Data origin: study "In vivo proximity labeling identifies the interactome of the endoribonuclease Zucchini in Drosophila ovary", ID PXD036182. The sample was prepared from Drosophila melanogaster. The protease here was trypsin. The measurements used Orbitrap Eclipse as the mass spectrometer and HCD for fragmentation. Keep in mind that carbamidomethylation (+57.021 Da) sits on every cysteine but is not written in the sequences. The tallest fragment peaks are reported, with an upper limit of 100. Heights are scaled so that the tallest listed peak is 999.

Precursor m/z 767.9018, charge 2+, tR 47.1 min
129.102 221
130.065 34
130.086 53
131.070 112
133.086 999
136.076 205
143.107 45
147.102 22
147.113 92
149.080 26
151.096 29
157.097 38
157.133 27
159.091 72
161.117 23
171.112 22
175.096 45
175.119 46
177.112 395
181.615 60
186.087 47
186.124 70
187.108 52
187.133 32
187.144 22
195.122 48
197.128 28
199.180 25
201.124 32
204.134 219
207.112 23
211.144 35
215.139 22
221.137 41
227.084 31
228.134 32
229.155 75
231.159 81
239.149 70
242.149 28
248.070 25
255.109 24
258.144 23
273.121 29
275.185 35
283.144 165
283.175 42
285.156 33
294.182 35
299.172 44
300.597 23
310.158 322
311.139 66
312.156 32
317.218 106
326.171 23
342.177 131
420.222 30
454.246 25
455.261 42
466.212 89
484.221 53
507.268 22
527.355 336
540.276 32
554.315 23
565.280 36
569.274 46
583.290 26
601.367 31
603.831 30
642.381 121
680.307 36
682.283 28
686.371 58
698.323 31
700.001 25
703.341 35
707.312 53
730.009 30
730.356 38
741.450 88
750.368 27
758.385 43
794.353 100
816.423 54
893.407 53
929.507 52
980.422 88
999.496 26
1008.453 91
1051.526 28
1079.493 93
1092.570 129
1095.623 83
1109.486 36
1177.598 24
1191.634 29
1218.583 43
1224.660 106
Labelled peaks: 147.113: y1+; 204.134: y2+; 317.218: y3+; 527.355: y5+; 642.381: y6+; 741.450: y7+; 1095.623: y8+; 1224.660: y9+; 686.371: y10++; 311.139: b2+; 794.353: b4+; 1008.453: b6+; 1218.583: b8+; 129.102: y1-H2O+; 130.086: y1-NH3+; 186.124: y2-H2O+; 187.108: y2-NH3+; 603.831: y9-H2O++; 283.144: a2+; 312.156: internal VDP; 326.171: internal DPL; 565.280: internal EK[+226.0776]V-H2O; 569.274: internal K[+226.0776]VD; 583.290: internal EK[+226.0776]V; 730.356: internal FEK[+226.0776]V; 136.076: immonium Y
Peptide: YFEK[+226.0776]VDPLLGK (90%)
Molecular formula: C73H111N15O19S
Calculated monoisotopic mass: 1533.7901 Da
Intensity explained: 35%
Bond coverage: 9 of 10
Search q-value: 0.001
From protein: BcDNA.GH11023 (Nulp1, Q9Y109)
Protein positions: 116-126